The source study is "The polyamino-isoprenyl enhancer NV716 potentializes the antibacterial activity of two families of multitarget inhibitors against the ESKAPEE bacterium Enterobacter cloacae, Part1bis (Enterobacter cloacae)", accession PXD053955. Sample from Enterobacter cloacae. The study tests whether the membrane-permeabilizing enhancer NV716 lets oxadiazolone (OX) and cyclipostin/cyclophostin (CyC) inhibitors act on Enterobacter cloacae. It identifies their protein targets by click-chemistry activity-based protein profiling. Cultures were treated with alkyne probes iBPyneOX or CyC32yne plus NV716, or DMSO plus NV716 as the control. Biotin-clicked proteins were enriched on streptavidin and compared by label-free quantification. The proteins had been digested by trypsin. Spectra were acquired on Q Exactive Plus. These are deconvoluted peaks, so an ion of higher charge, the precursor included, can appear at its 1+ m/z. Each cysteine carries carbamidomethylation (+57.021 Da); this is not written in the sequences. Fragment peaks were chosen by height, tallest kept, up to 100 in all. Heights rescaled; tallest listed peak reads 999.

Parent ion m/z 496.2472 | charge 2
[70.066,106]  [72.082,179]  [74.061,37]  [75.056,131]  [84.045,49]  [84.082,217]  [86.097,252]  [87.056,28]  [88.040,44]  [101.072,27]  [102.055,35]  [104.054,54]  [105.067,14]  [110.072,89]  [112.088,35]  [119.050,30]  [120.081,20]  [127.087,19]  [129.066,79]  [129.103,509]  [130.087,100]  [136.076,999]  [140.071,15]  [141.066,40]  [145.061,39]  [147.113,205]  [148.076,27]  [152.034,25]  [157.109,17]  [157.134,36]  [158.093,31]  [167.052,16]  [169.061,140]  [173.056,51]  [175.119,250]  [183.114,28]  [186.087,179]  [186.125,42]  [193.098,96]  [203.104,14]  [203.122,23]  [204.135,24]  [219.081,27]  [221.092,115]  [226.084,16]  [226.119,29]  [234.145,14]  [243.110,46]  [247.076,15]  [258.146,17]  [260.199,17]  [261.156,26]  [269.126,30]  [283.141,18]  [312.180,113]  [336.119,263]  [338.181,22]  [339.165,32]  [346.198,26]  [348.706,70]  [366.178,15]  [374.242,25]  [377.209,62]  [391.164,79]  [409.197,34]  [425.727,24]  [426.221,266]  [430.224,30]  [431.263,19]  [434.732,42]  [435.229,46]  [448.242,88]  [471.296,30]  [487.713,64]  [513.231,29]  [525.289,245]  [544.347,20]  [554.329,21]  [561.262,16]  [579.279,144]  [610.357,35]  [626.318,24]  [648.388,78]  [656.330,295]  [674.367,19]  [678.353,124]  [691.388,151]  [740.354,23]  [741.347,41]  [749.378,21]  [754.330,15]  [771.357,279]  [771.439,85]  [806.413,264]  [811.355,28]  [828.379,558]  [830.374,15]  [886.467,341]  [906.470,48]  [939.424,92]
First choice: GQGAVMATEK
How sure: confident, 99%
Theoretical neutral mass: 990.4804 Da | Error: -0.6 ppm | Matched intensity: 29% | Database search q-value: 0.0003 | Precursor neutral mass: 990.480 Da
Labelled peaks: y1+ at 147.113; y3+ at 377.209; y4+ at 448.242; y5+ at 579.279; y6+ at 678.353; y7+ at 749.378; y8+ at 806.413; b2+ at 186.087; b3+ at 243.110; y1-H2O+ at 129.103; y1-NH3+ at 130.087; y2-H2O+ at 258.146; y4-H2O+ at 430.224; y5-H2O+ at 561.262; b2-NH3+ at 169.061; b3-NH3+ at 226.084; a2+ at 158.093; imm(V) at 72.082; imm(T) at 74.061; imm(E-H2O) at 84.045; imm(K-NH3) at 84.082; imm(Q) at 101.072; imm(E) at 102.055; imm(M) at 104.054